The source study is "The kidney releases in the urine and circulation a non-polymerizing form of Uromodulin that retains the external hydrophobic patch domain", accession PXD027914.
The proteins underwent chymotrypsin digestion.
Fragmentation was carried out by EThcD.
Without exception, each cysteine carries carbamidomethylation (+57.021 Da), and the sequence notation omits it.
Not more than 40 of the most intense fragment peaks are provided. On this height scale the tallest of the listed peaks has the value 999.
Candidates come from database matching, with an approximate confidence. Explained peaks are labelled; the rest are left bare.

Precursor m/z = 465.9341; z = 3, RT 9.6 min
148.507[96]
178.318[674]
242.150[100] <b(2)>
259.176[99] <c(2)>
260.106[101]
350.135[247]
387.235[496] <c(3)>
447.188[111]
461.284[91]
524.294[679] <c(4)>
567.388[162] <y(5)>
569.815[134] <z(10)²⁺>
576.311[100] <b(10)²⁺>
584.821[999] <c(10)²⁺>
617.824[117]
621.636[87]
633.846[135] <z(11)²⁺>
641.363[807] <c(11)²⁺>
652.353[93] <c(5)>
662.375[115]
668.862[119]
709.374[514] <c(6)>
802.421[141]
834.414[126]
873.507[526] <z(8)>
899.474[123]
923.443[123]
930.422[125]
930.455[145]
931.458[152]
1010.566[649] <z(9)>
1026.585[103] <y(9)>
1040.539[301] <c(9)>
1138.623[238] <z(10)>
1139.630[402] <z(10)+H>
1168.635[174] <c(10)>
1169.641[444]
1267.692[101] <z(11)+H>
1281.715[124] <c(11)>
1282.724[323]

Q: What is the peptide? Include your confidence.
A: LQQHQGHPPKLL [0.99]

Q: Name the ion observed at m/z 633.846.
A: m/z 633.846 corresponds to z(11)²⁺, i.e. the last 11 residues (QQHQGHPPKLL), charge 2+.